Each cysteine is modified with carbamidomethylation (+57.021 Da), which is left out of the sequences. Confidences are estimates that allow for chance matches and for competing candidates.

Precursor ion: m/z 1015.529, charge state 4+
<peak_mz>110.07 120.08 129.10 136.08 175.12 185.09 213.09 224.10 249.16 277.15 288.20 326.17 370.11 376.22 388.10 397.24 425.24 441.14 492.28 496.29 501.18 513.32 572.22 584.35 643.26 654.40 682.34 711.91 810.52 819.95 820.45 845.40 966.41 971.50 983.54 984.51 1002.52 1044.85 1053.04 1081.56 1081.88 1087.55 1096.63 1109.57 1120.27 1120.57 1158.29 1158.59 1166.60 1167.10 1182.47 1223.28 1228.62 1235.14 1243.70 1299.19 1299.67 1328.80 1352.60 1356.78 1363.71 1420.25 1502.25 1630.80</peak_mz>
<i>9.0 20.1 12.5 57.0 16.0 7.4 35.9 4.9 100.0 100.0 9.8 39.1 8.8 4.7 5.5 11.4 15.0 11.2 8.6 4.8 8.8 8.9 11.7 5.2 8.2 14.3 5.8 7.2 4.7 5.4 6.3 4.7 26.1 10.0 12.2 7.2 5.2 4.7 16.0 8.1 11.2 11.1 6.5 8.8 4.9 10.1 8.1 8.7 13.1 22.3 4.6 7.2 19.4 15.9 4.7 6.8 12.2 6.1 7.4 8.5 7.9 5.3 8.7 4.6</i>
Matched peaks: [(175.12, "y1 +R"), (513.32, "y4 +PLQ"), (584.35, "y5 +A"), (810.52, "y7 +IL"), (654.40, "y12^2"), (711.91, "y13^2 +D"), (819.95, "y15^2 +SE"), (971.50, "y18^2 +SSE"), (1053.04, "y19^2 +Y"), (1109.57, "y20^2 +L"), (1166.60, "y21^2 +N"), (1235.14, "y22^2 +H"), (1299.19, "y23^2 +K"), (1363.71, "y24^2 +E"), (1420.25, "y25^2 +I"), (1228.62, "y32^3"), (277.15, "b2 +YL"), (376.22, "b3 +V"), (496.29, "y4-17"), (397.24, "y7-17^2"), (249.16, "a2"), (185.09, "int PD-28"), (213.09, "int PD"), (326.17, "int PDL"), (425.24, "int LVPD"), (682.34, "int PDLVQE"), (110.07, "imm(H)"), (136.08, "imm(Y)"), (820.45, "y15^2 isotope"), (1167.10, "y21^2 isotope")]
Likeliest peptide: YLVPDLVQEYIEKHNLYSSESEDRNAGVILAPLQR (very strong)
Modified residues: none
Molecular formula: C181H284N48O58
Calculated monoisotopic mass: 4058.0749 Da
Backbone bonds with an ion: 17 of 34
Protein: Nicotinamide/nicotinic acid mononucleotide adenylyltransferase 1 (NMNAT1, Q9HAN9)
Residues: 238-272
Measured neutral mass: 4058.087 Da

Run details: The sample analysed here came from Homo sapiens. Proteins were digested with trypsin. The fragmentation method was HCD.